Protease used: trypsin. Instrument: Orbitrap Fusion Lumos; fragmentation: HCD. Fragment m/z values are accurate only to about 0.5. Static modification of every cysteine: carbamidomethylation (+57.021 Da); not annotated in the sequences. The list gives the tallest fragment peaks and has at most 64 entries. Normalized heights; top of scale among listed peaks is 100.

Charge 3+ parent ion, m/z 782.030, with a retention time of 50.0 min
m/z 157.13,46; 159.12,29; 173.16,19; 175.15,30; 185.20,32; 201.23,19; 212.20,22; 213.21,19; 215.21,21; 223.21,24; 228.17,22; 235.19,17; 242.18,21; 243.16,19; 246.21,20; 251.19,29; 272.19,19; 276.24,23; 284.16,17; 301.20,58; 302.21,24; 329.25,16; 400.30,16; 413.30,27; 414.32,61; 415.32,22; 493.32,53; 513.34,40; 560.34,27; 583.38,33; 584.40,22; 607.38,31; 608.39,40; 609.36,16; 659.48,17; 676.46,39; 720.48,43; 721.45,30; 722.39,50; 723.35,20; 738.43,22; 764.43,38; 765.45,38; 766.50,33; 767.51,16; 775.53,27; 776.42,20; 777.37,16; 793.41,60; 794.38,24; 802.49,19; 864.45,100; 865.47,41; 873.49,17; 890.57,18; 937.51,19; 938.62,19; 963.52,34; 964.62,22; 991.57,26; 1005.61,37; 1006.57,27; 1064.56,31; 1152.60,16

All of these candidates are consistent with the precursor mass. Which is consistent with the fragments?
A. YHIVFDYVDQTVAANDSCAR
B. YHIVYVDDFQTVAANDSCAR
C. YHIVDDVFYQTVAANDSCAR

Candidate B: YHIVYVDDFQTVAANDSCAR. b and y ion matches: 16 for A, 18 for B and 14 for C.

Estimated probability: 99%
Peak labels:
mz,ion
175.15,y1
246.21,y2
493.32,y4
608.39,y5
722.39,y6
793.41,y7
864.45,y8
963.52,y9
1064.56,y10
301.20,b2
414.32,b3
513.34,b4
676.46,b5
775.53,b6
890.57,b7
1005.61,b8
1152.60,b9
157.13,y1-H2O
415.32,b3 isotope
609.36,y5 isotope
723.35,y6 isotope
794.38,y7 isotope
865.47,y8 isotope
964.62,y9 isotope
1006.57,b8 isotope